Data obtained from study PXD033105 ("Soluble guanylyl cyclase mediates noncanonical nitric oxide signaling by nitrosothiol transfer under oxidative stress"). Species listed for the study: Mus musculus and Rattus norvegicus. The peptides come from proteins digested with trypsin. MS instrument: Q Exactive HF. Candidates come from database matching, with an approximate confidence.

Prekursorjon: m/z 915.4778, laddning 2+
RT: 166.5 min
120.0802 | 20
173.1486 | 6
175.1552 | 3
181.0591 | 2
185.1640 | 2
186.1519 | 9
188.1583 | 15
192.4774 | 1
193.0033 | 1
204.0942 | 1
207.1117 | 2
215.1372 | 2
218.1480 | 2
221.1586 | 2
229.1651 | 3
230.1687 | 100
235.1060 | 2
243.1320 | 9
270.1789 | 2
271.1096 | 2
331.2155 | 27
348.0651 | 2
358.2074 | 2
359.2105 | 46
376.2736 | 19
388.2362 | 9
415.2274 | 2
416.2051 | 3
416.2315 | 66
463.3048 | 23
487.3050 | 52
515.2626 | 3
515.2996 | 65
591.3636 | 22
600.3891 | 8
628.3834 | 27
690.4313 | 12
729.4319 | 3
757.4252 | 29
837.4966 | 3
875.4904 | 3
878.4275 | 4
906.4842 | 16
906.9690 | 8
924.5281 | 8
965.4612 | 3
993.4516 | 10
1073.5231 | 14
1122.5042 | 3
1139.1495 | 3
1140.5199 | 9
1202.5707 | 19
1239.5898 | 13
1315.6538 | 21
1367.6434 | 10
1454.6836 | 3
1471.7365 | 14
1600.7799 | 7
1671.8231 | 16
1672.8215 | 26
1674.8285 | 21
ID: [TMT6plex]-EGVIEC[Methylthio]SFVQSK[TMT6plex] - almost certain, 99%
Calculated mass: 1828.9469 Da; Precursor error: -3.2 ppm; Bonds covered: 11 of 11; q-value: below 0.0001; Residues the ladder does not order: none
Peak annotations: immonium F = 120.0802; int SF-CO = 207.1117; int IE-CO = 215.1372; cleaved tag = 230.1687; int SF = 235.1060; int IE = 243.1320; int GVI = 270.1789; a_1 = 331.2155; b_1 = 359.2105; y_1 = 376.2736; a_2 = 388.2362; b_2 = 416.2315; y_2 = 463.3048; a_3 = 487.3050; b_3 = 515.2996; y_3 = 591.3636; a_4 = 600.3891; b_4 = 628.3834; y_4 = 690.4313; a_5 = 729.4319; b_5 = 757.4252; y_5 = 837.4966; p-NH3^2+ = 906.9690; y_6 = 924.5281; a_7 = 965.4612; b_7 = 993.4516; y_7 = 1073.5231; b_8-H2O = 1122.5042; b_8 = 1140.5199; y_8 = 1202.5707; b_9 = 1239.5898; y_9 = 1315.6538; b_10 = 1367.6434; b_11 = 1454.6836; y_11 = 1471.7365